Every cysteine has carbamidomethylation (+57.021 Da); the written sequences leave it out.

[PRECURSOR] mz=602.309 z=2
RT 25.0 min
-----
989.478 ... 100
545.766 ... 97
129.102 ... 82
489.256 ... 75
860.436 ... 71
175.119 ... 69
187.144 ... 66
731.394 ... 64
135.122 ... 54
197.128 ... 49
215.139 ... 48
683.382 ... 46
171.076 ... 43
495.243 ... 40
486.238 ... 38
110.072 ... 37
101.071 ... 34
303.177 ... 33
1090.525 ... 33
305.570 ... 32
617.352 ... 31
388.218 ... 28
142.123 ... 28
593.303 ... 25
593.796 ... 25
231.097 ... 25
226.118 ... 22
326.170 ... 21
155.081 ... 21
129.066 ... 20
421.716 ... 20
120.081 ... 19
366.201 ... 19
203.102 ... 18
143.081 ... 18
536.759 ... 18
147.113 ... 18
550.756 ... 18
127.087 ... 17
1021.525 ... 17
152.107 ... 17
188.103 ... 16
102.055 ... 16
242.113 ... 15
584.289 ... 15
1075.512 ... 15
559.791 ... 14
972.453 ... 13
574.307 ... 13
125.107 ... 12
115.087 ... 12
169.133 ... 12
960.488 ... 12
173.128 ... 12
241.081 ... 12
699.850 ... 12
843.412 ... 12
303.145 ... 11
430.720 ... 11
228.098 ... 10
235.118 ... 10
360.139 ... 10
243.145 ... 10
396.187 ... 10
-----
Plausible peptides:
- LTEENKWQR [99%]
Monoisotopic mass: 1202.6044 Da; Matched intensity: 59%; Backbone bonds with an ion: 8 of 8; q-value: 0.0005; Protein match: Titin (Ttn, A2ASS6); Residues whose order the peaks leave open: none
Peak labels: y1 at 175.12; y2 at 303.18; y3 at 489.26; y4 at 617.35; y5 at 731.39; y5(2+) at 366.20; y6 at 860.44; y6(2+) at 430.72; y7 at 989.48; y7(2+) at 495.24; y8 at 1090.53; y8(2+) at 545.77; b2 at 215.14; y6-17 at 843.41; y6-18(2+) at 421.72; y7-17 at 972.45; y7-18(2+) at 486.24; y8-18(2+) at 536.76; b2-18 at 197.13; b3-18 at 326.17; a2 at 187.14; precursor-18(2+) at 593.30; precursor-17(2+) at 593.80; internal TE-28 at 203.10; internal TE at 231.10; internal NK at 243.15; internal TEE at 360.14; Imm-Q at 101.07; Imm-E at 102.06

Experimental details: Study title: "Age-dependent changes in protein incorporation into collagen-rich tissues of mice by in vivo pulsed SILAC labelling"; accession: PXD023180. The biological source of the sample is Mus musculus. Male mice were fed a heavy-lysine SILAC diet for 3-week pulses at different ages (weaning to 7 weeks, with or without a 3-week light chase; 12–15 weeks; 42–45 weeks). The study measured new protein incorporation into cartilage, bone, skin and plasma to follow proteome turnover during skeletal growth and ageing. Experimental condition: treatment: pulsed SILAC heavy lysine diet. The peptides come from proteins digested with trypsin. The spectra were recorded with HCD fragmentation.